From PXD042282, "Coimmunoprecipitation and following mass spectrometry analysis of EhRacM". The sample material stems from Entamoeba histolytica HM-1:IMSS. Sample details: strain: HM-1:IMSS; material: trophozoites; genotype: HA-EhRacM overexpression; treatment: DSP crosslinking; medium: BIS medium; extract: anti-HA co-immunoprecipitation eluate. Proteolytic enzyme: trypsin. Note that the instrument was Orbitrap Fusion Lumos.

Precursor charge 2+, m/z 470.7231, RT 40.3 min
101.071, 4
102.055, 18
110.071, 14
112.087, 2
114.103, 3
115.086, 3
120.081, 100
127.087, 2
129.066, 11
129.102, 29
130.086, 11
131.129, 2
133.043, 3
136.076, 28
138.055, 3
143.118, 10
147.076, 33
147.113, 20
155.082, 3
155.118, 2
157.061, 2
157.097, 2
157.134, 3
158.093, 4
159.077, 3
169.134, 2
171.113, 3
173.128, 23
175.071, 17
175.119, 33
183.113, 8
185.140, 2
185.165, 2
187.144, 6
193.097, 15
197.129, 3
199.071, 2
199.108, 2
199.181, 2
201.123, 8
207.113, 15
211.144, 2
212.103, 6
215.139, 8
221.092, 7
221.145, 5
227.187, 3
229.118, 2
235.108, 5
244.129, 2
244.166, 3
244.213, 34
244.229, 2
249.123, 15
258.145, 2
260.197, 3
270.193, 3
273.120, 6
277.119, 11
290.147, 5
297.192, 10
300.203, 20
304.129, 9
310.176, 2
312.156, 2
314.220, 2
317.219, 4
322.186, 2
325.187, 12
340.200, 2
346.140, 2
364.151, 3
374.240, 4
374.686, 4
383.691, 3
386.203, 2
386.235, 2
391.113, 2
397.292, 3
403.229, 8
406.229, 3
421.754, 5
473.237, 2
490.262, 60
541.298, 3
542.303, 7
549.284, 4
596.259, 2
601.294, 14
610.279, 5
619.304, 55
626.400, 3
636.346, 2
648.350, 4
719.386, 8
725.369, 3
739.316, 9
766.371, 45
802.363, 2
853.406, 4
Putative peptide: SSFESLDR (0.99)
Chemical formula: C39H61N11O16
Calculated monoisotopic mass: 939.4298 Da
Precursor mass error: +2.0 ppm
Cleavages seen: 7 of 7
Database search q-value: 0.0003
From protein: Rab family GTPase (EHI_056100, A0A8U0WNX4)
Location: 95-102
Measured neutral mass: 939.432 Da
Residues whose order the peaks leave open: none
What each peak is: 175.119 y1; 290.147 y2; 403.229 y3; 490.262 y4; 619.304 y5; 766.371 y6; 383.691 y6^2; 853.406 y7; 175.071 b2; 158.093 y1-17; 273.120 y2-17; 386.203 y3-17; 473.237 y4-17; 601.294 y5-18; 374.686 y6-18^2; 157.061 b2-18; 304.129 b3-18; 147.076 a2; 173.128 int SL-28; 183.113 int SL-18; 201.123 int SL; 207.113 int SF-28; 229.118 int LD; 235.108 int SF; 249.123 int FE-28; 277.119 int FE; 346.140 int SFE-18; 364.151 int SFE; 102.055 imm E; 112.087 imm R-17; 120.081 imm F